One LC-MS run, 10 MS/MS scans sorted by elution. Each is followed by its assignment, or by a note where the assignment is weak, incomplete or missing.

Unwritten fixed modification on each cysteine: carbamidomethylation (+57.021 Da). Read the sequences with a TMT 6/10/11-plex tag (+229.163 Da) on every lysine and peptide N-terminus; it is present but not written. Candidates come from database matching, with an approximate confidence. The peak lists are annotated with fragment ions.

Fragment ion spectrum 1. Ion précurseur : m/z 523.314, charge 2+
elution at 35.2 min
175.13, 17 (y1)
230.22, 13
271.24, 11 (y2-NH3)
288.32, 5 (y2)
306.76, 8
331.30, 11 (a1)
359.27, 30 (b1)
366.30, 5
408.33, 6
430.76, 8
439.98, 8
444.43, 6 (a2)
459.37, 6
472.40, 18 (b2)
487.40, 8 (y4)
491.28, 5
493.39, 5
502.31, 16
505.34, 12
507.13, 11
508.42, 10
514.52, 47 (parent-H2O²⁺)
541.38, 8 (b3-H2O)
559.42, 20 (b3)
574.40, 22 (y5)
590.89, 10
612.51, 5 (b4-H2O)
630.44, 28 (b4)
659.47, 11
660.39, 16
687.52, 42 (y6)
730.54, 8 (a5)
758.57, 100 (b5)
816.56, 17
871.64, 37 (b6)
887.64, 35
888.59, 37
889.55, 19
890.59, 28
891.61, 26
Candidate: EISAQIR (0.85); else none of these (0.15)
Modifications: only the fixed ones
Measured neutral mass: 1044.613 Da
Order not fixed by the main ion series: none

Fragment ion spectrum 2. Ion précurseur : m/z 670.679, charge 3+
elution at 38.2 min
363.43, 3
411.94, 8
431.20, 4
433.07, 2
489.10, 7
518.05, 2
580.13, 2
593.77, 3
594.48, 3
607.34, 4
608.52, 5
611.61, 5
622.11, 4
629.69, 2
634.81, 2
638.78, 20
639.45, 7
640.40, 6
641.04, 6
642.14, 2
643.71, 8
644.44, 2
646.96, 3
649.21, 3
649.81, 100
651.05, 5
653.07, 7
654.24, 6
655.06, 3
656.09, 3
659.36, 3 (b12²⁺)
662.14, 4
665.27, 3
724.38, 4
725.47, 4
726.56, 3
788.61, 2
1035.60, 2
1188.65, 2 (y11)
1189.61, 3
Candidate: R(+14.02)GGPGGPPGPLMEQM(+15.99)GGR (0.25); else R(+14.02)GGPGGPPGPLM(+15.99)EQMGGR (0.10); else none of these (0.65)
Measured neutral mass: 2009.015 Da

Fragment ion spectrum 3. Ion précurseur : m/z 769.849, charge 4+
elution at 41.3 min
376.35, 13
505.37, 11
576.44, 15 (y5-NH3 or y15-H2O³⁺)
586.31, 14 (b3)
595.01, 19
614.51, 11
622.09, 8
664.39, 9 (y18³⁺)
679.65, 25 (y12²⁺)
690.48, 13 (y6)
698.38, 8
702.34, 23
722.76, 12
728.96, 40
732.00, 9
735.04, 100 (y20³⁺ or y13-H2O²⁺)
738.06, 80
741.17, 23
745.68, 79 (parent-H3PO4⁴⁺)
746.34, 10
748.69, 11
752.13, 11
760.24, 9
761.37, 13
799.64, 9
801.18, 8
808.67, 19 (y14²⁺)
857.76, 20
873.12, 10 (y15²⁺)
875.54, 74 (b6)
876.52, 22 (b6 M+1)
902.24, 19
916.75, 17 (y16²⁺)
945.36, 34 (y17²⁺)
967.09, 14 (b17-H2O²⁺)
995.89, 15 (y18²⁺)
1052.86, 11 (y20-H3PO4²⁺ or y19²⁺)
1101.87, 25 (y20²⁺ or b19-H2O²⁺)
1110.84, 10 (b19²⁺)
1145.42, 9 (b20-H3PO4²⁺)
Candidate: LQDSSDPDTGSEEEGSSRLS(+79.97)PPHSPR (0.35); else LQDSSDPDTGSEEEGSS(+79.97)RLSPPHSPR (0.20); else LQDSSDPDTGSEEEGS(+79.97)SRLSPPHSPR (0.15); else LQDSSDPDTGSEEEGSSRLSPPHS(+79.97)PR (0.10); else none of these (0.20)
Measured neutral mass: 3075.367 Da

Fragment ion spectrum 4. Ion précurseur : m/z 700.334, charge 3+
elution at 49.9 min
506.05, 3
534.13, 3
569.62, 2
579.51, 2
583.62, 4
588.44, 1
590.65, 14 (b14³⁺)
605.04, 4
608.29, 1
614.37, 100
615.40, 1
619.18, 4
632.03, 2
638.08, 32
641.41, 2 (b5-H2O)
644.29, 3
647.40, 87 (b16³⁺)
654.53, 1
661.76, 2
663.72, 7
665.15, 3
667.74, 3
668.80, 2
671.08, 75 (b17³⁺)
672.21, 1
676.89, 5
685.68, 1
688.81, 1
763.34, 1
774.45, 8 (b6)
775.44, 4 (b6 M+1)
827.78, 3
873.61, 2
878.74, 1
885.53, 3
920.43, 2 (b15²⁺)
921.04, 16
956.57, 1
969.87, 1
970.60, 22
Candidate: ATGEADVHFETHEDAVAA (0.80); else none of these (0.20)
Measured neutral mass: 2097.980 Da

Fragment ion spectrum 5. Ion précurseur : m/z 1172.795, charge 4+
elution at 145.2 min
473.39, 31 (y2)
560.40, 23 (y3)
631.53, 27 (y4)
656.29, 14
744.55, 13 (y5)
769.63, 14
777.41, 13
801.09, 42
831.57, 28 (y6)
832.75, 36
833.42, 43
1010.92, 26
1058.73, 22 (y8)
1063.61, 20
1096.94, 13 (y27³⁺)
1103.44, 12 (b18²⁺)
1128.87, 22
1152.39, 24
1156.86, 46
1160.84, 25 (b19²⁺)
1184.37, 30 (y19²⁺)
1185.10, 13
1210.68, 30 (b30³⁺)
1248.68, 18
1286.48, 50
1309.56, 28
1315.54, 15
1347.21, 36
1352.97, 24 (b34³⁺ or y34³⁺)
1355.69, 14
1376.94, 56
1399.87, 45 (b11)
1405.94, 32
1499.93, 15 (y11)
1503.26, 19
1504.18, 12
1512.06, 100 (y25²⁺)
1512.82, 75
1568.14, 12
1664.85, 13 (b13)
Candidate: ESLATSEM(+15.99)SAFHQPGPCEDPSCLTHGDYYDNLSLASPK via the M+2 peak (0.90)
Modifications: oxidation on M8
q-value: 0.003
Measured neutral mass: 4687.151 Da (M+2 peak)
Order not fixed by the main ion series: E1-F11, H12-Q13, P14-E18, P20-D27, Y28-D30, N31-L32, P37-K38

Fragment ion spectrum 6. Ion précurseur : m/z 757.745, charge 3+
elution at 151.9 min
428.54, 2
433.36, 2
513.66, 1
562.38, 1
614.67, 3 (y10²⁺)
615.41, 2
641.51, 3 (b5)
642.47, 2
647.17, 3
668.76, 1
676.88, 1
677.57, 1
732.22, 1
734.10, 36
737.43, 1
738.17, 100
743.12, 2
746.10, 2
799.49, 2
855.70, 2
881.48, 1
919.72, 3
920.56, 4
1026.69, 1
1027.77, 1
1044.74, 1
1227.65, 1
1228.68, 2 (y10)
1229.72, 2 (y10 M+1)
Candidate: GLLGALTSTPYSPTQ(+0.98)HLER (0.65); else none of these (0.35)
Measured neutral mass: 2270.213 Da

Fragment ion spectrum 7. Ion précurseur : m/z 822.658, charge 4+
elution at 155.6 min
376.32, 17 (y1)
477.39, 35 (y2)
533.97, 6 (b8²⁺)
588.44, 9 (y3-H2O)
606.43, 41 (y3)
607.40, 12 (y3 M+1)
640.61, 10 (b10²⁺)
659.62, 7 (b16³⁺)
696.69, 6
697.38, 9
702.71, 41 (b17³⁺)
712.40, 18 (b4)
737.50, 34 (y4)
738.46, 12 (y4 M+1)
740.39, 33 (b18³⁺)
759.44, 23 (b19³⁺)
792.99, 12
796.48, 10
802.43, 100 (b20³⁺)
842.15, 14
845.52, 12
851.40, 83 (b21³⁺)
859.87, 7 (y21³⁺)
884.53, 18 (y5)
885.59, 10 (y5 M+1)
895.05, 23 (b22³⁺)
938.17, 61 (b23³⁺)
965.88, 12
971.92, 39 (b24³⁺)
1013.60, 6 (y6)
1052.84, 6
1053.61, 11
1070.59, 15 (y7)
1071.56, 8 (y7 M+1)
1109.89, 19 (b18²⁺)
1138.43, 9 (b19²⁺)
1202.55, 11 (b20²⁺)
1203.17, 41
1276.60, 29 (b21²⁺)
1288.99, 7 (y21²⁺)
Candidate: CANHPSAVNVLTEHSEELGEFMETK (0.99)
Modifications: only the fixed ones
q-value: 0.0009
Measured neutral mass: 3286.603 Da
Order not fixed by the main ion series: C1-H4, P5-V8, N9-V10, L11-E16

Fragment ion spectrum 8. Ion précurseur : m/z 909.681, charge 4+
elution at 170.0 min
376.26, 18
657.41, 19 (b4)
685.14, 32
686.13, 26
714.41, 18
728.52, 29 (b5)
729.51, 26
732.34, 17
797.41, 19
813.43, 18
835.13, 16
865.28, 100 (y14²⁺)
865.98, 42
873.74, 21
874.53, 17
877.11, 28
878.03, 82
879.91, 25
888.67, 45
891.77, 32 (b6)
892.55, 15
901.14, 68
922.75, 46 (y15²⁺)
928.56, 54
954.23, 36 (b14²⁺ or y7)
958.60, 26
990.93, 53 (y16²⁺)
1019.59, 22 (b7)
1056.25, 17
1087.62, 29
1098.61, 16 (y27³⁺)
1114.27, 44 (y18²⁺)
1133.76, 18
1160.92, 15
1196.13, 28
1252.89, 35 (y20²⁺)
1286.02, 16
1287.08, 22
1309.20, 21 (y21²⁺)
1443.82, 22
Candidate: NPTDAYQLNYDMHN(+0.98)PFDICAASYRPIYR (0.35); else none of these (0.65)
Measured neutral mass: 3634.695 Da

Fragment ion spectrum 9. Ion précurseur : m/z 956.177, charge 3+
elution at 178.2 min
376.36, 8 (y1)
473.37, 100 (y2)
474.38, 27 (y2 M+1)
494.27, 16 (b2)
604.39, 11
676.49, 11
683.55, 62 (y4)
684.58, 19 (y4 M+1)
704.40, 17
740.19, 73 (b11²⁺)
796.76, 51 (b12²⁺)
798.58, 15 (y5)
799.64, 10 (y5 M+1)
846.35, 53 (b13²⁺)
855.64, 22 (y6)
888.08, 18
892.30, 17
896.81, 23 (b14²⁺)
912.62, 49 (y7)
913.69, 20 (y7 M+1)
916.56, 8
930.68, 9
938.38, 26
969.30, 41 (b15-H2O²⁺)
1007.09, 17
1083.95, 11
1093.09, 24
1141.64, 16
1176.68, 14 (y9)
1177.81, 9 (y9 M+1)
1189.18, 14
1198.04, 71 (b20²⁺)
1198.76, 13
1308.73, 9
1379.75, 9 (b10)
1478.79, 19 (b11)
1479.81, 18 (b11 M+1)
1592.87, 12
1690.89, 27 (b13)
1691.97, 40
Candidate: YTPTQQGN(+0.98)MQVLVTYGGDPIPK (0.40); else YTPTQQGNMQ(+0.98)VLVTYGGDPIPK (0.20); else YTPTQQ(+0.98)GNMQVLVTYGGDPIPK (0.15); else YTPTQ(+0.98)QGNMQVLVTYGGDPIPK (0.15)
Measured neutral mass: 2865.509 Da

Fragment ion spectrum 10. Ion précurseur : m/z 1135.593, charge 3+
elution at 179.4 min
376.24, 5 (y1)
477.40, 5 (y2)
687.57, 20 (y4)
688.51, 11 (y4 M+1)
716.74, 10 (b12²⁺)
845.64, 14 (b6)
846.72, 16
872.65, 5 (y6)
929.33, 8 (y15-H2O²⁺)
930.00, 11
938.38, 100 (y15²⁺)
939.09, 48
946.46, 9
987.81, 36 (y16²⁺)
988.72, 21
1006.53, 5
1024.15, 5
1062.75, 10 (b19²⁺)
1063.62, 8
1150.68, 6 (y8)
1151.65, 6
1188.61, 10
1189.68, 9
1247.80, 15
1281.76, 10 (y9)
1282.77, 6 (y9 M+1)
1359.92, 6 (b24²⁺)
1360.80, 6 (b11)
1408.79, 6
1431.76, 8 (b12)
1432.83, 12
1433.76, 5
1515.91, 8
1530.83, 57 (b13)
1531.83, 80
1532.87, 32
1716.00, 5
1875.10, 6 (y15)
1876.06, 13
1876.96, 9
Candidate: M(+15.99)GQLGLGNQTDAVPSPAQIMYN(+0.98)GQPITK (0.85); else none of these (0.15)
Modifications: oxidation on M1 and deamidation on N22
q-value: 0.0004
Measured neutral mass: 3403.757 Da
Order not fixed by the main ion series: M1-L6, G7-D11, P14-I19, Y21-N22, G23-Q24, P25-I26

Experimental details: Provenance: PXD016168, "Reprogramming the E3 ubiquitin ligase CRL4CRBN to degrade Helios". Sample source (organism): Homo sapiens. Conditions of this sample: run type: fraction series; strain: Jurkat; material: cells; health: T-cell acute lymphoblastic leukemia cell line; time: 4 hours; tmt channels: vehicle (DMSO) x3, ALV1 1 µM, ALV2 1 µM; fraction: 21. Digestion protease: trypsin. Fragmentation by CID; spectra measured on Orbitrap Fusion Lumos. Low-resolution MS/MS; allow 0.5 m/z on fragment masses.